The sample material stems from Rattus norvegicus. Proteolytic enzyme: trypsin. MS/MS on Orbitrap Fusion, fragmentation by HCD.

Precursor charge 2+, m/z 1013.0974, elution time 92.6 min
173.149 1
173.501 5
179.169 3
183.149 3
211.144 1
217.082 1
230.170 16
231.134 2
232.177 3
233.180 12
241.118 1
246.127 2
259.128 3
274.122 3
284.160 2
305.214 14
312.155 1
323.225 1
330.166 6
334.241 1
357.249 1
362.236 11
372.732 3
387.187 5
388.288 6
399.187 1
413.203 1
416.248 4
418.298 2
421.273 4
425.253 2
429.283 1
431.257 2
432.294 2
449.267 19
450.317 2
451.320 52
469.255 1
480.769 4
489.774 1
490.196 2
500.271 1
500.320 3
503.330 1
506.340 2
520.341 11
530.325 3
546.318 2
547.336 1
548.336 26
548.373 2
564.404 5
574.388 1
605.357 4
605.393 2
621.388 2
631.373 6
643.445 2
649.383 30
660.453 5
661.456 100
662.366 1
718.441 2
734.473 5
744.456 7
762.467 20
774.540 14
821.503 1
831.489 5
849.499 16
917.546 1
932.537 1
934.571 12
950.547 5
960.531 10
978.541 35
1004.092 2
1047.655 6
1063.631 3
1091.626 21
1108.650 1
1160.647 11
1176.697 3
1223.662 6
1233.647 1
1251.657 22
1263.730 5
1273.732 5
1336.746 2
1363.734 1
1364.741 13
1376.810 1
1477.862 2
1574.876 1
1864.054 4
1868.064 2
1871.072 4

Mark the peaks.
451.320 is y1, 564.404 is y2, 661.456 is y3, 774.540 is y4, 934.571 is y5, 1047.655 is y6, 1176.697 is y7, 1263.730 is y8, 1376.810 is y9, 1477.862 is y10, 362.236 is b1, 449.267 is b2, 548.336 is b3, 649.383 is b4, 762.467 is b5, 849.499 is b6, 978.541 is b7, 1091.626 is b8, 1251.657 is b9, 1364.741 is b10, 1574.876 is b12, 643.445 is y3-H2O, 917.546 is y5-NH3, 431.257 is b2-H2O, 530.325 is b3-H2O, 631.373 is b4-H2O, 744.456 is b5-H2O, 831.489 is b6-H2O, 960.531 is b7-H2O, 1233.647 is b9-H2O, 334.241 is a1, 421.273 is a2, 520.341 is a3, 621.388 is a4, 734.473 is a5, 821.503 is a6, 950.547 is a7, 1063.631 is a8, 1223.662 is a9, 1336.746 is a10, 1004.092 is parent-H2O 2+, 183.149 is internal-LP-CO, 211.144 is internal-LP, 217.082 is internal-SE, 246.127 is internal-IC(+57.02)-CO, 274.122 is internal-IC(+57.02), 312.155 is internal-LSE-H2O, 330.166 is internal-LSE, 490.196 is internal-SEIC(+57.02), 305.214 is whole tag

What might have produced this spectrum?
* (+304.21)-GSVTLSEIC(+57.02)LPLK(+304.21): almost certain, 99%

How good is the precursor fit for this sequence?
m/z calculated: 1013.0991. Resulting error: -1.7 ppm.

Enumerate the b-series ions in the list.
b1, b2, b3, b4, b5, b6, b7, b8, b9, b10 and b12.

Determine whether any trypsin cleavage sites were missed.
None present.

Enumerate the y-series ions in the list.
y1, y2, y3, y4, y5, y6, y7, y8, y9 and y10.